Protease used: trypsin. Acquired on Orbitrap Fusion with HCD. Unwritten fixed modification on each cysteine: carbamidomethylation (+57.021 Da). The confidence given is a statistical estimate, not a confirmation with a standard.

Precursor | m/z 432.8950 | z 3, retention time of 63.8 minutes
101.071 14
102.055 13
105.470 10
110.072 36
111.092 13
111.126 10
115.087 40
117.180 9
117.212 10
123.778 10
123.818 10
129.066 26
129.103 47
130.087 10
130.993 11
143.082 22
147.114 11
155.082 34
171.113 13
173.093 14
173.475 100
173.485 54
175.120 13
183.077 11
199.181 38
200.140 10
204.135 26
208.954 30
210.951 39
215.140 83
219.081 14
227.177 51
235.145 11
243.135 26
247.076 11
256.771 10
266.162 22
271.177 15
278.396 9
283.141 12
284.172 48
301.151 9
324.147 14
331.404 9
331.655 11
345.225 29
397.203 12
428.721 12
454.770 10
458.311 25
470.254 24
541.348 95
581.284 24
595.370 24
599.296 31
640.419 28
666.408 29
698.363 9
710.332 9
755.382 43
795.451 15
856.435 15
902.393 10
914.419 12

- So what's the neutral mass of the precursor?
  It comes to 1295.663 Da, via (m/z − 1.00728) × 3.

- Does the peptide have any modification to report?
  No reportable modification.

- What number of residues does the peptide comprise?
  Residues: 12.

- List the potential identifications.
    AADMLEAHIVAR | 99%

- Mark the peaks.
  175.120 y1 +R | 345.225 y3 +VA | 458.311 y4 +I | 595.370 y5 +H | 666.408 y6 +A | 795.451 y7 +E | 454.770 y8²⁺ +L | 143.082 b2 +AA | 115.087 a2 | 102.055 Imm-E | 110.072 Imm-H
Probable co-eluting peptide: LEAGATGVEWHK (3+), giving 147.114 y1 | 243.135 b2 | 284.172 y2 | 470.254 y3 | 599.296 y4 | 698.363 y5 | 755.382 y6 | 856.435 y7